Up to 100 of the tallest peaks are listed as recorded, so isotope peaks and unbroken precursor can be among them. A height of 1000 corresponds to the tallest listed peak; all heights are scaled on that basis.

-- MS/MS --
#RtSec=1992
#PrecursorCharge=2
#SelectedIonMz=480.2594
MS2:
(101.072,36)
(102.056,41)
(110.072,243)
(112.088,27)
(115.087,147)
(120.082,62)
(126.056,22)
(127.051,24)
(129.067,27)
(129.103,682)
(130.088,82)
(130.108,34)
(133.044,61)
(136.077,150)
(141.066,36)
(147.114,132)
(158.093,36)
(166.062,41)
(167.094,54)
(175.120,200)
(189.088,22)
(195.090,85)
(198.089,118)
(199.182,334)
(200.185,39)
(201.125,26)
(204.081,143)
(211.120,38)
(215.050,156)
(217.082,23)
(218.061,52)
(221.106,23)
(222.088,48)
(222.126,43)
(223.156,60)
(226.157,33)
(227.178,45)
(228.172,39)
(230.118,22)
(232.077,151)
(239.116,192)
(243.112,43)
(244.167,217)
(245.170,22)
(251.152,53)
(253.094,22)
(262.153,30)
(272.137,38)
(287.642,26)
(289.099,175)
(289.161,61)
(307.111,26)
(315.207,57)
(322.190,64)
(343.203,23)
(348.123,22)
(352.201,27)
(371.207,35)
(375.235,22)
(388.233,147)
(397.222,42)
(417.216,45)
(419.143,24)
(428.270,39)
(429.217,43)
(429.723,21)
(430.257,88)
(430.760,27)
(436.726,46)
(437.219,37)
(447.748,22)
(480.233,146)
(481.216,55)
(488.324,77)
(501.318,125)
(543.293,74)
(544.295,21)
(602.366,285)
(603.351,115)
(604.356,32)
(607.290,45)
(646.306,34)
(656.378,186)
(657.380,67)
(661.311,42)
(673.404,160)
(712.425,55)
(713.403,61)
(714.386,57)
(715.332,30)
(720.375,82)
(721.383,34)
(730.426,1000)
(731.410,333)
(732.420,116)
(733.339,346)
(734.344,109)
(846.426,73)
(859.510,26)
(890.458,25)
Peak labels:
* 147.11 = y1 +K
* 244.17 = y2 +P
* 315.21 = y3 +A
* 646.31 = y6 +SED
* 733.34 = y7 +S
* 846.43 = y8 +I
* 227.18 = b2 +II
* 129.10 = y1-H2O
* 130.09 = y1-NH3
* 226.16 = y2-H2O
* 715.33 = y7-H2O
* 199.18 = a2
* 102.06 = immonium E
* 130.11 = y1-H2O isotope
* 200.19 = a2 isotope
* 245.17 = y2 isotope
* 734.34 = y7 isotope
Top hit: IISSEDAPK [confident]
Modified residues: none | Calculated mass: 958.4971 Da | Precursor error: +7.4 ppm | Cleavages seen: 6 of 8 | Measured neutral mass: 958.504 Da

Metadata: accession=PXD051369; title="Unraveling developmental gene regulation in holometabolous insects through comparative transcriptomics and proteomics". Biological source: Bombyx mori. Sample conditions: material: whole animal; time: egg, freshly laid (white); stage: egg. The protein sample was treated with trypsin for digestion. Precursors were fragmented using HCD; instrument: Orbitrap Exploris 480.